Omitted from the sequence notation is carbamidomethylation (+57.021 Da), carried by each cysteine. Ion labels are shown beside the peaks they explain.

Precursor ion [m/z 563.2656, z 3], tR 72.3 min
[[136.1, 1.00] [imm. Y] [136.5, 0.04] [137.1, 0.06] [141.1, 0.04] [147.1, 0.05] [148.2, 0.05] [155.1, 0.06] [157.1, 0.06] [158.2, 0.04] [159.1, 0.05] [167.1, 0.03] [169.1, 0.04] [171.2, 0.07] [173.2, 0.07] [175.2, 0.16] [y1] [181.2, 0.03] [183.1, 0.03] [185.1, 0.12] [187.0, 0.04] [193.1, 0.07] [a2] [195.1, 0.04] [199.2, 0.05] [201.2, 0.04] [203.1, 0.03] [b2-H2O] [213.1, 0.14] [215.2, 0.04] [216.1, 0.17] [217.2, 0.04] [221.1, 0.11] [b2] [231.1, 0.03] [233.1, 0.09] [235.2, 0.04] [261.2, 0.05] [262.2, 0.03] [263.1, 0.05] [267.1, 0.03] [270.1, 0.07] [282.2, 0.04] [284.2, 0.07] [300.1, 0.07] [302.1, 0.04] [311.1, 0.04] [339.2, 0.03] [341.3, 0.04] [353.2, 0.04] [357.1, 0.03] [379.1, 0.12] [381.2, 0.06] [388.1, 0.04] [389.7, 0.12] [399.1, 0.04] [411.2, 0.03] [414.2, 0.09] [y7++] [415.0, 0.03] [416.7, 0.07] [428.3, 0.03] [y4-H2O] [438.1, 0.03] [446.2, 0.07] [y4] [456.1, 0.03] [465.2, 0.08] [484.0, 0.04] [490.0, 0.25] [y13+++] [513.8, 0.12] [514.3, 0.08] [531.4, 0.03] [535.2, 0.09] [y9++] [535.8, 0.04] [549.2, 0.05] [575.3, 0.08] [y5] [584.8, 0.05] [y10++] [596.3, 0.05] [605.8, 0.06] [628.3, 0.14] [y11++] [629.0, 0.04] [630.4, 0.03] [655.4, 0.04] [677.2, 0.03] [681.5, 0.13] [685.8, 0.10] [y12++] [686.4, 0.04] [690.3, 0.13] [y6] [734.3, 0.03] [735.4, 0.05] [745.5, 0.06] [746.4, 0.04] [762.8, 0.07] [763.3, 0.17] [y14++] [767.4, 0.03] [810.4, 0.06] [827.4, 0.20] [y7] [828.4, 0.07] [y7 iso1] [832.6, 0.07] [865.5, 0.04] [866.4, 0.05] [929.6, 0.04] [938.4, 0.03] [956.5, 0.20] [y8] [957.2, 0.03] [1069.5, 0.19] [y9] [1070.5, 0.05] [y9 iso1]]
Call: YGPDSVIEHDEASLR
Certainty: near certain, 99%
Alternative assignments: nothing close
Theoretical neutral mass: 1686.7849 Da
Cleavages seen: 12 of 14
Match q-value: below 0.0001
Precursor neutral mass: 1686.775 Da
Residues whose order the peaks leave open: A12-L14

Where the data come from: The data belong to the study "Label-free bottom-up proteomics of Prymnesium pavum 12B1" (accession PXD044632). Sample source (organism): Prymnesium parvum. Protease: trypsin. Spectra were acquired by HCD fragmentation; the instrument was Orbitrap Fusion. The fragment scans are low resolution (about ±0.5 m/z).